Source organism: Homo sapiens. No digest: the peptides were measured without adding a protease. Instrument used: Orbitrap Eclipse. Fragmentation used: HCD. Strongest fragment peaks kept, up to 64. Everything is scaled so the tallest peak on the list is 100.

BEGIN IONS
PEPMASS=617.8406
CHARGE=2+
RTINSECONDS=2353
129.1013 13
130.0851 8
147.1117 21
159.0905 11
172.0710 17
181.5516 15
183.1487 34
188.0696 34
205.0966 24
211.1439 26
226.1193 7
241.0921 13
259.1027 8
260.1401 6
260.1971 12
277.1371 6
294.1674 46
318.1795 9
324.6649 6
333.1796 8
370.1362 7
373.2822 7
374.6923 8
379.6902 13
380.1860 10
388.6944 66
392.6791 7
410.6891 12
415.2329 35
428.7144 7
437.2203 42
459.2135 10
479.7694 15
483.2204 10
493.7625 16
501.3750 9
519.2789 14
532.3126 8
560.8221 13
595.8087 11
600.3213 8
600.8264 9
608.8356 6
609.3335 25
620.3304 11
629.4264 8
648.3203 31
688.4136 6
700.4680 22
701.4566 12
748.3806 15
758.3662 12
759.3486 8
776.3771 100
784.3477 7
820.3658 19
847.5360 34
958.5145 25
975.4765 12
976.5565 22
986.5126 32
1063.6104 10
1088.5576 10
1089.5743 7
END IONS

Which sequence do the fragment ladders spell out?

The precursor's neutral mass is 1233.667 Da, given m/z 617.8406 and charge 2+.

The y ladder begins at 19.018 (water plus a proton) and is read from the C-terminus:
y1 147.1117: +128.0939 = K
y2 260.1971: +113.0854 = L/I
y3 373.2822: +113.0851 = L/I
y4 501.3750: +128.0928 = K
y5 629.4264: +128.0514 = Q
y6 700.4680: +71.0416 = A
y7 847.5360: +147.0680 = F
y9 1063.6104: +216.0744 = possibly D + T, or E + S (order not shown)
MH+ exceeds the last y ion by 171.06, corresponding to possibly G + N (order not shown)

b-ion ladder, read starting at the N-terminus, from a single proton (1.007):
b2 172.0710: +171.0637 = possibly G + N (order not shown)
b3 259.1027: +87.0317 = S
b? 975.4765: +716.3738 = a stretch that the mass alone does not identify
b? 1088.5576: +113.0811 = L/I
MH+ minus water minus the last b ion: 128.11 = K

The complement of y 847.5360 lies 129.04 from b 259.1027: E

Reading, N- to C-terminus: [171.0637 Da]SEFAQKLLK (unresolved stretches are given as masses). Each L may be isoleucine.

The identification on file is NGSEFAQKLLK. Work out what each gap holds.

171.0637 = NG (calculated 171.064)
Calculated mass 1233.672 Da; observed 1233.667 Da.

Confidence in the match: 99%
Assigned peaks:
129.1013	y1-H2O
130.0851	y1-NH3
147.1117	y1
172.0710	b2
241.0921	b3-H2O
259.1027	b3
260.1971	y2
370.1362	b4-H2O
373.2822	y3
501.3750	y4
532.3126	y9^2+
560.8221	y10^2+
608.8356	prec-H2O^2+
609.3335	prec-NH3^2+
629.4264	y5
700.4680	y6
847.5360	y7
975.4765	b9
1063.6104	y9
1088.5576	b10